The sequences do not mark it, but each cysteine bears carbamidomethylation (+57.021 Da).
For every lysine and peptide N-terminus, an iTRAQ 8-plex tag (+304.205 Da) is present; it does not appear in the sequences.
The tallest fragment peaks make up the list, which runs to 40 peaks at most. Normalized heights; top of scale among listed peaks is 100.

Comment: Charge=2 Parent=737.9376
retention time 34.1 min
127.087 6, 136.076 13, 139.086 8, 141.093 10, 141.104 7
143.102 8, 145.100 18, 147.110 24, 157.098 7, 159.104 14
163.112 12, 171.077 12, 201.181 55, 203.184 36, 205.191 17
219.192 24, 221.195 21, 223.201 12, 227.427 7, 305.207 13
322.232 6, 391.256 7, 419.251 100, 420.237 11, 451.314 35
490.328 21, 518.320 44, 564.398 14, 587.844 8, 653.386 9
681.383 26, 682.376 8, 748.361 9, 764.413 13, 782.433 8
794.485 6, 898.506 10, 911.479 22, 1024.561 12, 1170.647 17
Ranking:
1. NVYTEIK (very strong, 98%)
Error: -3.1 ppm
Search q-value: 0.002
Order not shown by the fragments: none
Peak assignments: y1 at 451.31, y2 at 564.40, y4 at 794.49, b1 at 419.25, b2 at 518.32, b3 at 681.38, b4 at 782.43, b5 at 911.48, b6 at 1024.56, b4-H2O at 764.41, a1 at 391.26, a2 at 490.33, a3 at 653.39, Imm-Y at 136.08

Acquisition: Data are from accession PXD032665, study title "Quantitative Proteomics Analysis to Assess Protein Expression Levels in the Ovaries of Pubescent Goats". Source organism: Capra hircus. Sample details: strain: Anhui white goat; material: ovary; itraq mix: prepubertal and pubertal ovaries. Proteolytic enzyme: trypsin. Spectrometer: Q Exactive HF.